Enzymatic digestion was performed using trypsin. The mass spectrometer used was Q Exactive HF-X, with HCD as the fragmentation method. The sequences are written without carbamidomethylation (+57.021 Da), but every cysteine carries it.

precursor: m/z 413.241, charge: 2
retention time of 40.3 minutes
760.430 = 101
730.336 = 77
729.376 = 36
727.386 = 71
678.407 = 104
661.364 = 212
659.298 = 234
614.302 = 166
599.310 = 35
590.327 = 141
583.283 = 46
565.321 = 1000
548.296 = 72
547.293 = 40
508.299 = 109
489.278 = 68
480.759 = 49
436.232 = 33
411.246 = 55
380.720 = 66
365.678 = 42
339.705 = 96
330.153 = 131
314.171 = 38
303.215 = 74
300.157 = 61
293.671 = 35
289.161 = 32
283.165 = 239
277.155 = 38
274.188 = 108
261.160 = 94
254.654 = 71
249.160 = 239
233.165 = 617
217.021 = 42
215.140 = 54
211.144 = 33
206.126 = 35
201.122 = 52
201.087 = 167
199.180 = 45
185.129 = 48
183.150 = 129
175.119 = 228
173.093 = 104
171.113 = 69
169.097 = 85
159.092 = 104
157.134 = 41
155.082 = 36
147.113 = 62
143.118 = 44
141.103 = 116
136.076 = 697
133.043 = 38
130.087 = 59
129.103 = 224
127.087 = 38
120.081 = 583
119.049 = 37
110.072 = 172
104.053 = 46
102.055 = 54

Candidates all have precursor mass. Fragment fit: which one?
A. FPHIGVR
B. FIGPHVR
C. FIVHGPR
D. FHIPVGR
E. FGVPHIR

B

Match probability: 99%
Ion assignments: 565.32 y5, 233.17 a2, 120.08 immonium F, 283.17 y5 2+, 175.12 y1, 110.07 immonium H, 508.30 y4, 274.19 y2, 678.41 y6, 339.71 y6 2+, 261.16 b2, 548.30 y5-NH3, 254.65 y4 2+, 171.11 internal IG, 411.25 y3, 143.12 internal IG-CO, 127.09 internal GP-CO, 155.08 internal GP
Probably mixed in: YLAEVATGEKR (3+), giving 277.16 b2, 303.22 y2, 489.28 y4, 590.33 y5, 661.36 y6, 760.43 y7